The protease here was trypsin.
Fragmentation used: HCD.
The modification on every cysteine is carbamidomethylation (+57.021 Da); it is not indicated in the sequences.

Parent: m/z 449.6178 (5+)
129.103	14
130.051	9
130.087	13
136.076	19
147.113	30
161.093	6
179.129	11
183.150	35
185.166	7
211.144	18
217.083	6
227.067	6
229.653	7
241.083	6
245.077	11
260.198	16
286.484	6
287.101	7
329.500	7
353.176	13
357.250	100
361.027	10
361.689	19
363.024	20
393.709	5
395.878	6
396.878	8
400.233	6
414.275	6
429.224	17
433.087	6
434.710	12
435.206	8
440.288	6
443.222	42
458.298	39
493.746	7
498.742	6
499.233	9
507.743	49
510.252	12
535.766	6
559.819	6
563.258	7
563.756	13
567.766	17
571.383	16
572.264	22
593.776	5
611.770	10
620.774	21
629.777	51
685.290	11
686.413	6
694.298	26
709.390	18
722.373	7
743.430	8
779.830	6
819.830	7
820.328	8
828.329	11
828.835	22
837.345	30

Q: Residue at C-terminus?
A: K (lysine).

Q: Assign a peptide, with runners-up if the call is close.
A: KRDHANYEEDENGDITPIK (0.99)

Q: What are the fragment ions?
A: 357.250 y3 | 629.777 b10(2+) | 507.743 b8(2+) | 443.222 b7(2+) | 458.298 y4 | 183.150 int PI-28 | 837.345 b14(2+) | 147.113 y1 | 694.298 b11(2+) | 572.264 b9(2+) | 828.835 b14-17(2+) | 620.774 b10-18(2+) | 361.689 b6(2+) | 136.076 Imm-Y | 211.144 int PI | 571.383 y5 | 260.198 y2 | 129.103 y1-18 | 353.176 b6-17(2+) | 130.087 y1-17 | 563.756 b9-17(2+) | 434.710 b7-17(2+) | 179.129 y3(2+) | 245.077 int ED | 685.290 b11-18(2+) | 499.233 b8-17(2+) | 743.430 y7 | 563.258 b9-18(2+) | 287.101 int NGD | 229.653 y4(2+) | 722.373 b6 | 498.742 b8-18(2+) | 686.413 y6 | 227.067 int ED-18 | 779.830 b13(2+) | 440.288 y4-18 | 217.083 int ED-28 | 400.233 b3

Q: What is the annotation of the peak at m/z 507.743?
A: Ion b8(2+) is the peak at m/z 507.743: the first 8 residues (KRDHANYE), charge 2+.

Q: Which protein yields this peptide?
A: M-phase phosphoprotein 6 (MPHOSPH6, Q99547), residues 132 to 150.

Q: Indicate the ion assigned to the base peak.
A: m/z 357.250 is y3: the last 3 residues (PIK), charge 1+.